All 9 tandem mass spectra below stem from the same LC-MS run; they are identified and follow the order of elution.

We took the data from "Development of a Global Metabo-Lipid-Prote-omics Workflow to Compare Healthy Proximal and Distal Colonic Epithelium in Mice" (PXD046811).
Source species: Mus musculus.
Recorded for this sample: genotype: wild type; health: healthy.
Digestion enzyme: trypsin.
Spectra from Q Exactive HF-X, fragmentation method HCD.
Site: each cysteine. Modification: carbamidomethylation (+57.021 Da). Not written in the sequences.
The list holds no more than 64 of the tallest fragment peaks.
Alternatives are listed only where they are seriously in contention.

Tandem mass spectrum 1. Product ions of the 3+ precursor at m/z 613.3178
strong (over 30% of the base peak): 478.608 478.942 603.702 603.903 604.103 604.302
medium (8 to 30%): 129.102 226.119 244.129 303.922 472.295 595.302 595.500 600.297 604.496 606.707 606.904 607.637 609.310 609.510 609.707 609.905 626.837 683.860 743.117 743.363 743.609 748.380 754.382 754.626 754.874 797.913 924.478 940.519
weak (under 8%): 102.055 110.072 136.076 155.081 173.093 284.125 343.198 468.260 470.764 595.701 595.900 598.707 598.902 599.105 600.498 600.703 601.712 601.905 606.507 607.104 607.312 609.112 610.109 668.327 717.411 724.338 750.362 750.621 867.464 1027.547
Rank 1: DKVENPQSPENKPLRS (strong)
Peak identities: y4 at 472.295; y8 at 940.519; y8(2+) at 470.764; y9 at 1027.547; y11(2+) at 626.837; y12(2+) at 683.860; y13(2+) at 748.380; y14(2+) at 797.913; b2 at 244.129; b3 at 343.198; b2-H2O at 226.119; p-H2O(3+) at 607.312; p-NH3(3+) at 607.637; E immonium at 102.055

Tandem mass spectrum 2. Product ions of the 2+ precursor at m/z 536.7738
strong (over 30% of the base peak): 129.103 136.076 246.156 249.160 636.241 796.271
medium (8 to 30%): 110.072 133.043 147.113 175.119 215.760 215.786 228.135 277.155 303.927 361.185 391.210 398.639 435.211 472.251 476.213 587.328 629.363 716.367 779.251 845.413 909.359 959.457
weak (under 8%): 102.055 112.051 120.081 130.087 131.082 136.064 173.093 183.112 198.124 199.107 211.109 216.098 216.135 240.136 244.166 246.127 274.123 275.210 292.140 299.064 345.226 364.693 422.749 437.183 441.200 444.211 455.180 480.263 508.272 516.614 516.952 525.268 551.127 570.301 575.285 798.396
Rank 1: LNEENQGLR (strong)
Peak identities: y1 at 175.119; y3 at 345.226; y5 at 587.328; y6 at 716.367; y7 at 845.413; y8 at 959.457; b2 at 228.135; y5-NH3 at 570.301; b2-NH3 at 211.109; E immonium at 102.055
Probably co-isolated: YLCCDDAR/2 at m/z 536.71, with y2 at 246.156; b2 at 277.155; y3 at 361.185; b3 at 437.183; y4 at 476.213; y5 at 636.241; y6 at 796.271; y7 at 909.359

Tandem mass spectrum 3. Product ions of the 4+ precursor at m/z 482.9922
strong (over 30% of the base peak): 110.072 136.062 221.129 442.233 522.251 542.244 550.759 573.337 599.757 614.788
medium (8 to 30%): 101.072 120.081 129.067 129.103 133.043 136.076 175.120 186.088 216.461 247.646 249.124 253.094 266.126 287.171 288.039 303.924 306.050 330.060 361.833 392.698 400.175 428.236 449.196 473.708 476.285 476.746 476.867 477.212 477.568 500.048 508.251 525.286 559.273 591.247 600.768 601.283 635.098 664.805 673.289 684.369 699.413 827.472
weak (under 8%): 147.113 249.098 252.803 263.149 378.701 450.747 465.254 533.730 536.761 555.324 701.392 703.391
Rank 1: RRPDCVVCGQQPTVTR (strong)
Peak identities: y1 at 175.120; y4 at 476.285; y5 at 573.337; y5(2+) at 287.171; y6 at 701.392; b4 at 525.286; b4(2+) at 263.149; b6(2+) at 392.698; b7(2+) at 442.233; b8(2+) at 522.251; b9(2+) at 550.759; b10(2+) at 614.788; y5-H2O at 555.324; y6-NH3 at 684.369; b9-NH3(2+) at 542.244; Q immonium at 101.072; C(cam) immonium at 133.043

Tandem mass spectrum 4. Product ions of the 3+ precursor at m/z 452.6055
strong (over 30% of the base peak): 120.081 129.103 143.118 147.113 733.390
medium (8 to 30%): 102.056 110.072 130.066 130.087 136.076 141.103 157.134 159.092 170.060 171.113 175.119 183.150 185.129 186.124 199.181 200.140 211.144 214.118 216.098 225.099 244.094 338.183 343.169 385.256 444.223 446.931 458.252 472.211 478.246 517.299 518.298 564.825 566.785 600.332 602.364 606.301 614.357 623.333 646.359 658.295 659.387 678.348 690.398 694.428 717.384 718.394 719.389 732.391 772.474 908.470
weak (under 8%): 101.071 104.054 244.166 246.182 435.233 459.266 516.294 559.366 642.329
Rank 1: KVNEILNRLEK (strong)
Peak identities: y1 at 147.113; y5 at 659.387; y6 at 772.474; y9(2+) at 564.825; y10(2+) at 614.357; y1-H2O at 129.103; y1-NH3 at 130.087; y2-NH3(2+) at 130.066; b2-NH3 at 211.144; p-NH3(3+) at 446.931; E immonium at 102.056

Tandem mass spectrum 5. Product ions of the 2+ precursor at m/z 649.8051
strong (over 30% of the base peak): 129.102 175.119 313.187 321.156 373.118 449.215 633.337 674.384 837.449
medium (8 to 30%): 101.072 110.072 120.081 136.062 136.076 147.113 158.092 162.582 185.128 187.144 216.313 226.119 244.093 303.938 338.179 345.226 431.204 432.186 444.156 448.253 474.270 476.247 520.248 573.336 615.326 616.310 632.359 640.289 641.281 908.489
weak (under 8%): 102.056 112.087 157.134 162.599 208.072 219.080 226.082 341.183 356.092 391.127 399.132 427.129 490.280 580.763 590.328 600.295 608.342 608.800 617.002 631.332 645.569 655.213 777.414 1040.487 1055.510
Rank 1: ENM(+15.99)AYTVEGIR (very strong)
Peak identities: y1 at 175.119; y3 at 345.226; y4 at 474.270; y5 at 573.336; y6 at 674.384; y7 at 837.449; y8 at 908.489; y9 at 1055.510; b2 at 244.093; b3 at 391.127; y1-NH3 at 158.092; b2-H2O at 226.082; b3-H2O at 373.118; b4-H2O at 444.156; a1 at 102.056; internal M(+15.99)A at 219.080; R-NH3 immonium at 112.087; Y immonium at 136.076

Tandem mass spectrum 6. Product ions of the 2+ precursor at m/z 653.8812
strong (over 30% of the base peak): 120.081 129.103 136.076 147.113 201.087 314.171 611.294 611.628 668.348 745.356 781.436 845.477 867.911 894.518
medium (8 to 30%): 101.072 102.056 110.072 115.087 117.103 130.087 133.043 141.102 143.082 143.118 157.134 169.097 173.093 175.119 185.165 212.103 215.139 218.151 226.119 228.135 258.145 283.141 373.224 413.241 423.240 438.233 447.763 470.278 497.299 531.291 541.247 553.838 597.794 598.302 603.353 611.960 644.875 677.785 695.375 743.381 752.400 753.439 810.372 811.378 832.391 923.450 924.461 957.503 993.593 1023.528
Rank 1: EALVILHENIR (very strong)
Peak identities: y1 at 175.119; y4 at 531.291; y5 at 668.348; y6 at 781.436; y7 at 894.518; y7(2+) at 447.763; y8 at 993.593; y8(2+) at 497.299; y9(2+) at 553.838; b2 at 201.087; b3 at 314.171; b4 at 413.241; a1 at 102.056; a2 at 173.093; p-H2O(2+) at 644.875; H immonium at 110.072

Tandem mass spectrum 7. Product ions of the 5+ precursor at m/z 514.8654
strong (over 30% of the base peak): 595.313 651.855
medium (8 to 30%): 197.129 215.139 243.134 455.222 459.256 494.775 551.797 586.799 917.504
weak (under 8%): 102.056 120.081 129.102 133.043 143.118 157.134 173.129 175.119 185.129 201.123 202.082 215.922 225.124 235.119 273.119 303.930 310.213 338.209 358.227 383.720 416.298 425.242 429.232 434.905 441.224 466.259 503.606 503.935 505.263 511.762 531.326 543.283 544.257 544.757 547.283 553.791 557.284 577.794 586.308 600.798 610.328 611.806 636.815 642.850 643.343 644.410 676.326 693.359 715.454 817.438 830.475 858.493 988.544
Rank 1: HRLVNECLAEELPHIHAFEQK (strong)
Peak identities: y8(2+) at 505.263; y9(2+) at 553.791; y10(2+) at 610.328; b7(2+) at 455.222; b8(2+) at 511.762; b9(2+) at 547.283; b10(2+) at 611.806; b11(2+) at 676.326; y1-H2O at 129.102; E immonium at 102.056; F immonium at 120.081; C(cam) immonium at 133.043

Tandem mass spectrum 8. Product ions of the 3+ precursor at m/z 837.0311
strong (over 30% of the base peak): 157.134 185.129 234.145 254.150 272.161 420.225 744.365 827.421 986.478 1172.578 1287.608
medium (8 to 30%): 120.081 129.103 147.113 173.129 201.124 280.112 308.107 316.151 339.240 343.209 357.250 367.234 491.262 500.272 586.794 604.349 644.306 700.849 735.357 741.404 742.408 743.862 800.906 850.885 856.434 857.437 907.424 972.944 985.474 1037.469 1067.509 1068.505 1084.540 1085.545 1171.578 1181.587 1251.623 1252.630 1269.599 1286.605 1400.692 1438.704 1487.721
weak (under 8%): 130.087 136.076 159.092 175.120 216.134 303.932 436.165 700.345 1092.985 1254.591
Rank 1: CFQEMLEEEEEHEWFIPAR (strong)
Peak identities: y1 at 175.120; y3 at 343.209; y13(2+) at 850.885; y14(2+) at 907.424; y15(2+) at 972.944; y16(2+) at 1037.469; b2 at 308.107; b3 at 436.165; y17-NH3(2+) at 1092.985; a2 at 280.112; F immonium at 120.081; W immonium at 159.092

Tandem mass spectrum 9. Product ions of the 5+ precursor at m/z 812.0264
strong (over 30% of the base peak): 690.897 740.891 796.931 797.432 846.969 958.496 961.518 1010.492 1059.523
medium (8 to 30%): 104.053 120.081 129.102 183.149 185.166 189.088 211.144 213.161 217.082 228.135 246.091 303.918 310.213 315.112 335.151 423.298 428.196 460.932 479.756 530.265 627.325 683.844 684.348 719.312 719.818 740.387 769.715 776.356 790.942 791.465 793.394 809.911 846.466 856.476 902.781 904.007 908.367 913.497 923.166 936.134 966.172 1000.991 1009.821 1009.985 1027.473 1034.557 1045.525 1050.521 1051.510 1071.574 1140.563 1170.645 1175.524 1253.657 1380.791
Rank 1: EKEYLQTLHFDTLLDDGVINMSIPIVLPVSADDKAR (strong)
Peak identities: y9 at 958.496; y9(2+) at 479.756; y10 at 1071.574; y11 at 1170.645; y13 at 1380.791; y13(2+) at 690.897; y13(3+) at 460.932; y15(2+) at 790.942; y16(2+) at 856.476; y17(2+) at 913.497; y26(3+) at 923.166; b13(2+) at 809.911; b17(2+) at 1009.985; b18(2+) at 1059.523; y18-NH3(2+) at 961.518; b17-H2O(2+) at 1000.991; b18-H2O(2+) at 1050.521; internal PIV at 310.213; internal IPIV at 423.298; M immonium at 104.053; F immonium at 120.081; b17(2+) iso1 at 1010.492